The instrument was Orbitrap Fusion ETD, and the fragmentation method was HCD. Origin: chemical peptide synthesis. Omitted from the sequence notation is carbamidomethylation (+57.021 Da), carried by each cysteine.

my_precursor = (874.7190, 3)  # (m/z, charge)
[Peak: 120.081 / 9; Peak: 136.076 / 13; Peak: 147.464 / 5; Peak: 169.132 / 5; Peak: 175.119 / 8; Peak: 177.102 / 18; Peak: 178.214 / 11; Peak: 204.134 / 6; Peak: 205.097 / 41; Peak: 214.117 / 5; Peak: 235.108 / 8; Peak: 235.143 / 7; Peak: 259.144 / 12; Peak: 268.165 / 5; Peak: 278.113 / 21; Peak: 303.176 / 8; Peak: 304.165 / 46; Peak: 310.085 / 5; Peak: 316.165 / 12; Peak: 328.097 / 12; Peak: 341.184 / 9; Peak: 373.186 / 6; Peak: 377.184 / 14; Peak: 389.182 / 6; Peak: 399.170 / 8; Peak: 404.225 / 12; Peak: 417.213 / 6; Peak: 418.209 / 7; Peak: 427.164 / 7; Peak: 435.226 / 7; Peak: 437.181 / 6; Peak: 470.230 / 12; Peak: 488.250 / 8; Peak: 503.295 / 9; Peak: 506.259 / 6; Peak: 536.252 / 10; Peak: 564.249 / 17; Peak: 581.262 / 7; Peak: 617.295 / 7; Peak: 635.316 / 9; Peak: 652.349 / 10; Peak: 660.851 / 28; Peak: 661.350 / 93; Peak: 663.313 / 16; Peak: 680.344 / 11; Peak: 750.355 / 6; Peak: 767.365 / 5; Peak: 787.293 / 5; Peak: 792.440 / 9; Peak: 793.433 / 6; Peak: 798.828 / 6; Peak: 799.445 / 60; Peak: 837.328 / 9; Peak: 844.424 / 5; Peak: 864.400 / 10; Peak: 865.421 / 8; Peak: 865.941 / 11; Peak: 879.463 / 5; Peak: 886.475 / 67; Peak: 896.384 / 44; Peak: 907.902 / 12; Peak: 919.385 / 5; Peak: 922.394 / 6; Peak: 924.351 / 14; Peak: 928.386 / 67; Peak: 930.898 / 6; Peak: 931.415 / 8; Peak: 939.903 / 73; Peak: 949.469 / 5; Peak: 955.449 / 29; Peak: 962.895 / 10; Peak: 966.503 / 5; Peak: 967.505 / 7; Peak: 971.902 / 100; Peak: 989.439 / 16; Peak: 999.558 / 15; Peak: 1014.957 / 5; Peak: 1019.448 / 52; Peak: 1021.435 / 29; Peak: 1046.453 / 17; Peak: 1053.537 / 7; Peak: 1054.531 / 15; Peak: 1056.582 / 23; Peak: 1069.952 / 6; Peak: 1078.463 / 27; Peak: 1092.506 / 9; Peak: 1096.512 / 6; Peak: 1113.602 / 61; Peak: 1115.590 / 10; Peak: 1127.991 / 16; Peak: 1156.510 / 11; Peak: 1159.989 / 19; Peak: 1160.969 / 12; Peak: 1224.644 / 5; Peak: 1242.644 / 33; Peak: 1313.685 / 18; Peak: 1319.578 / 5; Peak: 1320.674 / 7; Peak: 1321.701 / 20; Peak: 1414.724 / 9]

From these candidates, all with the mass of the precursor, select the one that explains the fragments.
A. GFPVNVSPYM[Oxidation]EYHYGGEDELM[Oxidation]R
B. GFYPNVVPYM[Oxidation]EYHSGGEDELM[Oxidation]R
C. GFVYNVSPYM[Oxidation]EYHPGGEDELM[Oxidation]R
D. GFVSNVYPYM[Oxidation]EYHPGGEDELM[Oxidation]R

C, that is, GFVYNVSPYM[Oxidation]EYHPGGEDELM[Oxidation]R. Matching the b and y ions to the spectrum gives 6 for A, 6 for B, 15 for C and 13 for D.

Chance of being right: 99%
Fragment annotation: imm F at 120.081, imm Y at 136.076, y1 at 175.119, a2 at 177.102, b2 at 205.097, b3 at 304.165, int VYN at 377.184, y3-NH3 at 418.209, b5-NH3 at 564.249, a6 at 652.349, b6-NH3 at 663.313, b6 at 680.344, b7-NH3 at 750.355, b7 at 767.365, int PYM[Oxidation]EYH at 837.328, y15-CH4SO(2+) at 896.384, b16(2+) at 907.902, y15-H2O(2+) at 919.385, y8 at 922.394, y15(2+) at 928.386, y16-CH4SO(2+) at 939.903, y9-CH4SO at 955.449, y16-H2O(2+) at 962.895, y16(2+) at 971.902, y17-CH4SO(2+) at 989.439, y9 at 1019.448, y17(2+) at 1021.435, y18-CH4SO(2+) at 1046.453, y18-NH3(2+) at 1069.952, y18(2+) at 1078.463, y10-CH4SO at 1092.506, y19-CH4SO(2+) at 1127.991, y10 at 1156.510, y19(2+) at 1159.989, y11 at 1319.578